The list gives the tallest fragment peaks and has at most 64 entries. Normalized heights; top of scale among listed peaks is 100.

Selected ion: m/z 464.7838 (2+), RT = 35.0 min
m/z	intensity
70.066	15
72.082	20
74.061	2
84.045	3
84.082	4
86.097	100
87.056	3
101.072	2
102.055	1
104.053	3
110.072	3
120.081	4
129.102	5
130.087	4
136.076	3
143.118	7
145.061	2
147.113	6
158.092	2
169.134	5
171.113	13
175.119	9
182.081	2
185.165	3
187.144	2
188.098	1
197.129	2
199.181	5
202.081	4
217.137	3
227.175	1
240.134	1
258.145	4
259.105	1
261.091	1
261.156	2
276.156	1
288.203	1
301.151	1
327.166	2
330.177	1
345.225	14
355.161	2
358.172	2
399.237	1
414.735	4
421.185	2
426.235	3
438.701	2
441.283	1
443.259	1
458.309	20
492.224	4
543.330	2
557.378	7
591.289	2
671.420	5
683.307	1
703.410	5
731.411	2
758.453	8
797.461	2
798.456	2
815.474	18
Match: LGSNVLGIR
Confidence: very strong
Elemental formula: C40H73N13O12 | Precursor mass error: +3.1 ppm | Matched intensity: 67% | Cleavages seen: 8 of 8 | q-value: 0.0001 | Precursor neutral mass: 927.553 Da | Order taken from the database: none
Assigned peaks:
  72.082 V immonium
  86.097 L/I immonium
  87.056 N immonium
  143.118 a2
  145.061 internal GS
  158.092 y1-NH3
  171.113 b2
  175.119 y1
  202.081 internal SN
  240.134 b3-H2O
  258.145 b3
  259.105 internal GSN
  288.203 y2
  301.151 internal SNV
  345.225 y3
  355.161 b4-NH3
  358.172 internal GSNV
  399.237 y8-H2O²⁺
  441.283 y4-NH3
  458.309 y4
  557.378 y5
  671.420 y6
  758.453 y7
  797.461 y8-H2O
  815.474 y8

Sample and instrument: The proteins were cleaved with trypsin. Fragment ions were generated by HCD.